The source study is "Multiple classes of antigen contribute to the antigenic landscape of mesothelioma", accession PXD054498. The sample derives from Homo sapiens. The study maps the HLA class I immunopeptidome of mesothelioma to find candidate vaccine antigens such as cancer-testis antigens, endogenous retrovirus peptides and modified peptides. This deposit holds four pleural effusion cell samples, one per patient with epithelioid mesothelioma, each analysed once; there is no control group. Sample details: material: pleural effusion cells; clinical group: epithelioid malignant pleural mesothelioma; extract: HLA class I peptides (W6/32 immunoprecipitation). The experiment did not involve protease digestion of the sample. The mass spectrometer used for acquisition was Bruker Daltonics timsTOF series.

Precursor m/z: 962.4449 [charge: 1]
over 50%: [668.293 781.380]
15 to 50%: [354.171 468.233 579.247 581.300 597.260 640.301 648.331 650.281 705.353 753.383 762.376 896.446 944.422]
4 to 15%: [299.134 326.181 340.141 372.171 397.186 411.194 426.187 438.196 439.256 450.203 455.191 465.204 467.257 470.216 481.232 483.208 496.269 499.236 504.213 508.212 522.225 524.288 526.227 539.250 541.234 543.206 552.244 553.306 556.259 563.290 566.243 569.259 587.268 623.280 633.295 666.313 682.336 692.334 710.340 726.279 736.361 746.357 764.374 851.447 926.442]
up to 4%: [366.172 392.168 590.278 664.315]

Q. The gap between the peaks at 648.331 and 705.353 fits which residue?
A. The two peaks differ by 57.022; this matches glycine (G), residue mass 57.021.

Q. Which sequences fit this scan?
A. AEGGPAGGALY
Confidence: 99%

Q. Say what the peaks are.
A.
- PAGGA internal, 354.171
- b6-H2O, 465.204
- PAGGAL internal, 467.257
- b7-H2O, 522.225
- a8, 569.259
- b8-H2O, 579.247
- b8, 597.260
- a9, 640.301
- y7, 648.331
- b9-H2O, 650.281
- b9, 668.293
- y8, 705.353
- a10, 753.383
- y9, 762.376
- b10, 781.380

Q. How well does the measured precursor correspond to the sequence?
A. The m/z calculates to 962.4578, so the error is -13.4 ppm.